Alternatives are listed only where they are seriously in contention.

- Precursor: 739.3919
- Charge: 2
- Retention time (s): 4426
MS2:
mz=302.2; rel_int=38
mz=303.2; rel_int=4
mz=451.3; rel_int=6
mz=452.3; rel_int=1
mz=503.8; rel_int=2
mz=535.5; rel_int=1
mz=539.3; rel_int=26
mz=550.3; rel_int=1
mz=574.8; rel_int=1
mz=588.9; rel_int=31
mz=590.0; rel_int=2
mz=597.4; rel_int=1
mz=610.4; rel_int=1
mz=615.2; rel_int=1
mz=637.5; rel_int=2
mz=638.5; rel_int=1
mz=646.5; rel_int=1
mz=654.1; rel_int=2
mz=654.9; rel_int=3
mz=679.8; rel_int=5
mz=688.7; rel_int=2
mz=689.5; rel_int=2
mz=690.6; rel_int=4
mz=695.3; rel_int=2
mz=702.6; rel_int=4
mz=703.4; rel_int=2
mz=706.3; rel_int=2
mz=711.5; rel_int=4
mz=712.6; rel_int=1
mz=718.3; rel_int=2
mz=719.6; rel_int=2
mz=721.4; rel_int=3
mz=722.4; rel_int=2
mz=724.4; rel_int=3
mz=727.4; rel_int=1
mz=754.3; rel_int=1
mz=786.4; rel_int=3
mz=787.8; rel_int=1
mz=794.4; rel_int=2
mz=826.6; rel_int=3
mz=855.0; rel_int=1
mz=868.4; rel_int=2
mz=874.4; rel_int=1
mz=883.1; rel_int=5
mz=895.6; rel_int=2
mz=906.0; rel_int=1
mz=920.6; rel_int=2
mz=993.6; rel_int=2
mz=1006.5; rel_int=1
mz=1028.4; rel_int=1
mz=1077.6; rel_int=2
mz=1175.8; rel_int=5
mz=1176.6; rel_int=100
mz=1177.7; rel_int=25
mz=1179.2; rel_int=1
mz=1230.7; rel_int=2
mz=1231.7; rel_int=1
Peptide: [TMTpro]-AAYNPGQAVPW 0.99
Modified residues: a TMTpro tag on the N-terminus
Molecular formula: C63[13C]7H101N15[15N]2O18
Precursor error: +0.4 ppm
Intensity explained: 51%
From protein: Cell cycle and apoptosis regulator protein 2 (CCAR2, Q8N163)
Residues: 98-108
Observed mass: 1476.769 Da
Ion assignments: 302.2: y2, 706.3: b4-H2O, 724.4: b4, 1176.6: b9, 1177.7: b9 13C

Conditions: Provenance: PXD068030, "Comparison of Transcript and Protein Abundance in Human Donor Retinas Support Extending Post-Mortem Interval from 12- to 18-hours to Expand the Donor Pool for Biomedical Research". The sample was prepared from Homo sapiens. Experimental condition: material: retina (macular punch inferior to fovea); mixed in multiplex: post-mortem interval 12 h and 18 h, 7 donors; fraction: high pH fraction 23% acetonitrile. Cleaved with trypsin. Instrument: Orbitrap Eclipse (fragmentation by CID). Low-resolution MS/MS; allow 0.5 m/z on fragment masses.